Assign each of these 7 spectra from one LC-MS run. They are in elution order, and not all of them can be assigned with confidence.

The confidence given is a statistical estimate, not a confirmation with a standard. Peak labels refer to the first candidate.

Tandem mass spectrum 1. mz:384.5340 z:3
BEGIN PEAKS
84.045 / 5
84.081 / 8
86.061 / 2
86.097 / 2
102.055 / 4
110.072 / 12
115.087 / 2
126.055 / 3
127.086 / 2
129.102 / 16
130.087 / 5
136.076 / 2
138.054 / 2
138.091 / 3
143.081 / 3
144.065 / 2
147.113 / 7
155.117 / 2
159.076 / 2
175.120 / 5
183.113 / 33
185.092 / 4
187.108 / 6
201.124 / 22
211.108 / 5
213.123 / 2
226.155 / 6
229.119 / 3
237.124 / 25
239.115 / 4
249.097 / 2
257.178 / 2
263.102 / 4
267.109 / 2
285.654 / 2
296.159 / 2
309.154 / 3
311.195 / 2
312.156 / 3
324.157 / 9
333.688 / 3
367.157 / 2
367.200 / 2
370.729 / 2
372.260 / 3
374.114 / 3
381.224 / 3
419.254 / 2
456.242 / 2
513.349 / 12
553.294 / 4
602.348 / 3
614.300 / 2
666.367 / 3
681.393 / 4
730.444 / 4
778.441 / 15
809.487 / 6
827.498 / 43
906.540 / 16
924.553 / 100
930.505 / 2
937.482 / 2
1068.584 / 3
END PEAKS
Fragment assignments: none made
Peptide: unassigned

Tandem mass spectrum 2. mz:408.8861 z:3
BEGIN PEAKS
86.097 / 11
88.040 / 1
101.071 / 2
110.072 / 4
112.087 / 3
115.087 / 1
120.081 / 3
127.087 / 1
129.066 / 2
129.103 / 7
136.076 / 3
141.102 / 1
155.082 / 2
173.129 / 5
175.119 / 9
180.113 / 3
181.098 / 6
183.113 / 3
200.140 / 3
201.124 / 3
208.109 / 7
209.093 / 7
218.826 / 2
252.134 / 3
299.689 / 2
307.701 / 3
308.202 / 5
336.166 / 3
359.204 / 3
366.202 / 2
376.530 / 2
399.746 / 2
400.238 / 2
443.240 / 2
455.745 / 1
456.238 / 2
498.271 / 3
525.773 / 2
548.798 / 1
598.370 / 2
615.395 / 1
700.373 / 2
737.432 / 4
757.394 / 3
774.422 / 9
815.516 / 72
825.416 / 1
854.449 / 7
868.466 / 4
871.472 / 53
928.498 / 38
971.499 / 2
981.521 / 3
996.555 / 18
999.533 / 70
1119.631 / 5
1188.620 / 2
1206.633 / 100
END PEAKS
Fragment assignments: 999.533 = y10, 871.472 = y8, 928.498 = y9, 86.097 = L/I immonium, 175.119 = y1, 774.422 = y7, 209.093 = b2-NH3, 854.449 = y8-NH3, 208.109 = b2-H2O, 757.394 = y7-NH3, 981.521 = y10-H2O, 112.087 = R-NH3 immonium, 336.166 = b4-H2O, 359.204 = y6++, 700.373 = y6-NH3, 525.773 = b11++, 443.240 = y3-NH3, 129.066 = AG internal, 155.082 = GP internal, 366.202 = y11+++, 456.238 = y9-NH3++, 101.071 = a1, 127.087 = GP-CO internal, 548.798 = y11++, 455.745 = y9-H2O++
Peptide: QPAGPGSGIRER
ID confidence: confident, 98%
Also possible: none found
Share of listed intensity explained: 47%; Species: Homo sapiens

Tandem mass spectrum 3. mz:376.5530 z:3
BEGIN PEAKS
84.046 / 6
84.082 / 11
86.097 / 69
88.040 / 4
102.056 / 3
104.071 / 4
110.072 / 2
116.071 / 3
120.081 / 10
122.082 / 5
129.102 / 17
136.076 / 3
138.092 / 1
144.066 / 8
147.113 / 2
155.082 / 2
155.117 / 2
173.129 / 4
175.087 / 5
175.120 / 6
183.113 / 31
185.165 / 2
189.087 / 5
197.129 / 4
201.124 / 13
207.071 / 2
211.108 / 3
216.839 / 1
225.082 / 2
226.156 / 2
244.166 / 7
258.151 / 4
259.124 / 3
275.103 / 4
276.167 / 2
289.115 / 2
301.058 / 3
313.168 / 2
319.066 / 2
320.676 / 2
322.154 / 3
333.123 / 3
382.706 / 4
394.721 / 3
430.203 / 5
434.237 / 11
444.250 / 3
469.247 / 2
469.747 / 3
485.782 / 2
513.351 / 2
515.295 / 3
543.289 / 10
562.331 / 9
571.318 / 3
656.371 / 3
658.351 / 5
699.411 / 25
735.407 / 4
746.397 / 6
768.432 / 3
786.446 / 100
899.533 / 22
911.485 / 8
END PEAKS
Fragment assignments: 786.446 = y7, 86.097 = L/I immonium, 699.411 = y6, 899.533 = y8, 129.102 = y1-H2O, 201.124 = a2, 84.082 = K-NH3 immonium, 434.237 = b8-NH3++, 244.166 = y2, 84.046 = E-H2O immonium, 430.203 = SGER internal, 102.056 = a1, 211.108 = b2-H2O, 768.432 = y7-H2O, 226.156 = y2-H2O, 513.351 = y4, 147.113 = y1
Peptide: EVLSGERLPK
ID confidence: possible, 45%
Also possible: EVISGERLPK (possible, 45%)

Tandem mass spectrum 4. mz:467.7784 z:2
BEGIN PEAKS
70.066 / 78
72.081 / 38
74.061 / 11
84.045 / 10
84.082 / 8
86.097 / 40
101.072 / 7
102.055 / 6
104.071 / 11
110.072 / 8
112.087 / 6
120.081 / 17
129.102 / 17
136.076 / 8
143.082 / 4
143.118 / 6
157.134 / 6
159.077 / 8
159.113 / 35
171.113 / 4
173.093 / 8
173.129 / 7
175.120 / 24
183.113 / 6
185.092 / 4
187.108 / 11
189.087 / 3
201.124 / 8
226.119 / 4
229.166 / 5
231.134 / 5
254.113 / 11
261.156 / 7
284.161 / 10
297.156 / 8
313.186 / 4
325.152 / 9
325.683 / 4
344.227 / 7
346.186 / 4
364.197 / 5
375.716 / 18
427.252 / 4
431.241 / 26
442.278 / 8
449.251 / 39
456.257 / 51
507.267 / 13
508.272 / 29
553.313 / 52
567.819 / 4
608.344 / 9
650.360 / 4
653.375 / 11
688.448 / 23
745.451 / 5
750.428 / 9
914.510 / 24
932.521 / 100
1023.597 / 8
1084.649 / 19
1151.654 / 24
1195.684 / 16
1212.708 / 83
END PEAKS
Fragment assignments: none made
Peptide: unidentified

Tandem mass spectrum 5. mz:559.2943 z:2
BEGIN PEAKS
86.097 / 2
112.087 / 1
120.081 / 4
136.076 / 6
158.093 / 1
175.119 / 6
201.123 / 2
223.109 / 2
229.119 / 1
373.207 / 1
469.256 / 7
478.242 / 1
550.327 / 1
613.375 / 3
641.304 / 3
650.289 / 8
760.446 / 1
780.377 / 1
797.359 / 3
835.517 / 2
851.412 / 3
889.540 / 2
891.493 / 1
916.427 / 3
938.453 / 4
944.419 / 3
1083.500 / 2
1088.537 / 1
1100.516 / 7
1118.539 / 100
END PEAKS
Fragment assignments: none made
Peptide: none found
Some peaks fit a peptide that may have been co-isolated: YSARGDFFR (2+, m/z 559.77): 175.119 = y1, 469.256 = y3, 478.242 = b4, 641.304 = y5, 650.289 = b6, 797.359 = b7

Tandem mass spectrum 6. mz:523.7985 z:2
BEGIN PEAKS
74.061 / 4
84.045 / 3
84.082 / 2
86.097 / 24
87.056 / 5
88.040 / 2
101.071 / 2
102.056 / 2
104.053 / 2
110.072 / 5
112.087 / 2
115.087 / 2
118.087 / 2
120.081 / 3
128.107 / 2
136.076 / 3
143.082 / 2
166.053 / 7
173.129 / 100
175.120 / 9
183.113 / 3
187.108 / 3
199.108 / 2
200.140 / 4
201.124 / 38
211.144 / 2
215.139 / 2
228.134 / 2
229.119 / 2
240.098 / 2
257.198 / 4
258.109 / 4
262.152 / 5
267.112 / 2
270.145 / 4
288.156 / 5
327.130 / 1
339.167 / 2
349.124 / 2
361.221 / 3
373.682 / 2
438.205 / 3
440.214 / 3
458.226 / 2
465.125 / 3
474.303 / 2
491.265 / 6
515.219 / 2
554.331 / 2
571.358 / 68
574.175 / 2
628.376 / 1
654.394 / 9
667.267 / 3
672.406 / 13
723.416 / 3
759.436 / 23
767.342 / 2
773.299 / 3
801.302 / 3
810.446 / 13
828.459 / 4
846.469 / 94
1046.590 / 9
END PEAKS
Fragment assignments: 173.129 = a2, 846.469 = y8, 571.358 = y5, 201.124 = b2, 86.097 = L/I immonium, 759.436 = y7, 672.406 = y6, 1046.590 = precursor, 654.394 = y6-H2O, 175.120 = y1, 288.156 = b3, 262.152 = y2, 828.459 = y8-H2O, 270.145 = b3-H2O, 74.061 = T immonium, 187.108 = VS internal, 361.221 = y3, 183.113 = b2-H2O, 211.144 = PL internal, 474.303 = y4, 554.331 = y5-NH3, 199.108 = TP internal, 112.087 = R-NH3 immonium, 458.226 = b5-H2O
Peptide: SLSSTPLVSR
ID confidence: confident, 98%
Also possible: none found
Share of listed intensity explained: 78%; Species: Homo sapiens

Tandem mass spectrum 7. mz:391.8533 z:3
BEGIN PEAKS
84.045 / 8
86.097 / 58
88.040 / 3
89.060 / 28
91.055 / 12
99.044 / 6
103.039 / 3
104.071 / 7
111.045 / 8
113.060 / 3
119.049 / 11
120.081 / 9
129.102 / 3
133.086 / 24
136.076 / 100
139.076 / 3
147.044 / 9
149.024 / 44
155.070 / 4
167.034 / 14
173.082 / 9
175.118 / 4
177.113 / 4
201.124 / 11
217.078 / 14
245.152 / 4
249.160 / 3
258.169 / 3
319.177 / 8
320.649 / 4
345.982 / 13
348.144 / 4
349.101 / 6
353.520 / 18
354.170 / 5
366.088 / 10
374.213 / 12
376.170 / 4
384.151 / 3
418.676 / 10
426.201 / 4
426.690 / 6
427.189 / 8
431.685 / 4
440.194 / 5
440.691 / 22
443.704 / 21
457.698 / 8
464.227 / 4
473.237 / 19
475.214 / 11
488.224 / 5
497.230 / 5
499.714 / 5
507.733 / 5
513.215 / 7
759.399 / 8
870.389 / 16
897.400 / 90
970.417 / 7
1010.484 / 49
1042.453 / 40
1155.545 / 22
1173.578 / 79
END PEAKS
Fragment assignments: none made
Peptide: no peptide assigned

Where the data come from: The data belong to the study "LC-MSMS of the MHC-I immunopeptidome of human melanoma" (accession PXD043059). The biological material was derived from Homo sapiens. Recorded for this sample: extract: MHC class I immunoprecipitated peptides. There was no protease digestion in this experiment. Instrument of acquisition: orbitrap.